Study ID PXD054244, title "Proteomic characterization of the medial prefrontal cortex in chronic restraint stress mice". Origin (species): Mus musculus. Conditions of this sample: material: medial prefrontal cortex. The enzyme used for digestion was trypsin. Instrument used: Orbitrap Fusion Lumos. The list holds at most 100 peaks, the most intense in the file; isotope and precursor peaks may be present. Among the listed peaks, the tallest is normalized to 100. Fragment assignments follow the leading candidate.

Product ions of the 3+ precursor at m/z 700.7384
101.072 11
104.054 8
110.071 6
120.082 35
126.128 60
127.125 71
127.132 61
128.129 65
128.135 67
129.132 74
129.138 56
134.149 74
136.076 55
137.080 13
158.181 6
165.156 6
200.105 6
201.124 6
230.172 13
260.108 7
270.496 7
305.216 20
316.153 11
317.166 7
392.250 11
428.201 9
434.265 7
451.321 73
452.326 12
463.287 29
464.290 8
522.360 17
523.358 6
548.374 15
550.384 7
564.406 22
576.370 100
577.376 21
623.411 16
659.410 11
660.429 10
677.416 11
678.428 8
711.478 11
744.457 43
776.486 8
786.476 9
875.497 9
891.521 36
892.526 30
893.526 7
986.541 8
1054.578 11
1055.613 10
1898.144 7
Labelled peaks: 120.08 imm(F) | 126.13 reporter | 127.13 reporter | 127.13 reporter | 128.13 reporter | 128.14 reporter | 129.13 reporter | 129.14 reporter | 134.15 reporter | 136.08 imm(Y) | 137.08 imm(Y) M+1 | 201.12 internal-TV | 305.22 whole tag | 316.15 internal-TVD | 392.25 b1 | 451.32 y1 | 452.33 y1 M+1 | 463.29 b2 | 464.29 b2 M+1 | 522.36 y2 | 548.37 a3 | 576.37 b3 | 577.38 b3 M+1 | 623.41 y3 | 659.41 b4-18 | 677.42 b4 | 776.49 b5 | 786.48 y4 | 891.52 b6 | 892.53 b6 M+1 | 893.53 b6 M+2 | 1054.58 b7
Proposed sequence: [+304.2071]-SAITVDYIFYTAK[+304.2071]
ID confidence: 0.99
Molecular formula: C87[13C]14H156N16[15N]4O27
Mass error: +6.4 ppm
Explained intensity: 82%
Backbone bonds with an ion: 11 of 12
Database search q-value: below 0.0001
From protein: Protein angel homolog 2 (Angel2, Q8K1C0)
Protein positions: 474-486
Observed mass: 2099.193 Da